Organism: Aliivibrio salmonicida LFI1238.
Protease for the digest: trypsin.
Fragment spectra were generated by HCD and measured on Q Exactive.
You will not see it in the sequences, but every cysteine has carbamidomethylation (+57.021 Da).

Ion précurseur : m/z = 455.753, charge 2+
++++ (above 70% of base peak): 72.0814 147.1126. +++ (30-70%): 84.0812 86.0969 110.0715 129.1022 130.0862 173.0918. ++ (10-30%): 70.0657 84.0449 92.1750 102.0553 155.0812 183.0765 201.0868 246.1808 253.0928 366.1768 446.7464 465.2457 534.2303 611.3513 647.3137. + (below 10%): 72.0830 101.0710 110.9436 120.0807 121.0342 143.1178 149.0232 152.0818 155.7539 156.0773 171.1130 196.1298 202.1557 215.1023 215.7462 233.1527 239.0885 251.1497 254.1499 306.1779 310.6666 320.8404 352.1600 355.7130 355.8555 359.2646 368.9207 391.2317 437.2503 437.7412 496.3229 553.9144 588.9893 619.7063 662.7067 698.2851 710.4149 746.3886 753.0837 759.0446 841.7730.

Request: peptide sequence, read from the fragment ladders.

With a charge of 2+, the precursor at m/z 455.753 amounts to 909.491 Da as a neutral molecule.

Reading from the C-terminal end, the y series starts at water plus a proton (19.018):
y1 147.1126: +128.0948 = K
y2 246.1808: +99.0682 = V
y3 359.2646: +113.0838 = L/I
y4 496.3229: +137.0583 = H
y5 611.3513: +115.0284 = D
y6 710.4149: +99.0636 = V
Taking the last y ion from MH+ leaves 200.08 = perhaps A + E (order unknown)

Sequence with mass gaps: <gap 200.08>VDHLVK. Mass does not tell L from I, so L stands for either.

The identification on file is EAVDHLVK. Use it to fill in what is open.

EA weighs 200.080, for the gap of 200.08.
Calculated mass 909.492 Da; observed 909.491 Da.

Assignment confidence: high, 99%
Peak annotations: y1 at 147.1126, y2 at 246.1808, y3 at 359.2646, y4 at 496.3229, y5 at 611.3513, y5^2+ at 306.1779, y6 at 710.4149, y6^2+ at 355.7130, y7^2+ at 391.2317, b2 at 201.0868, y1-H2O at 129.1022, y1-NH3 at 130.0862, b2-H2O at 183.0765, b5-H2O at 534.2303, b6-H2O at 647.3137, b7-H2O at 746.3886, a1 at 102.0553, a2 at 173.0918, p-H2O^2+ at 446.7464, internal AV-CO at 143.1178, internal AV at 171.1130, internal VD at 215.1023, internal HL at 251.1497, internal DH at 253.0928, internal VDH at 352.1600, internal DHL at 366.1768, internal VDHL at 465.2457, imm. V at 72.0814, imm. E-H2O at 84.0449, imm. K-NH3 at 84.0812, imm. L/I at 86.0969, imm. H at 110.0715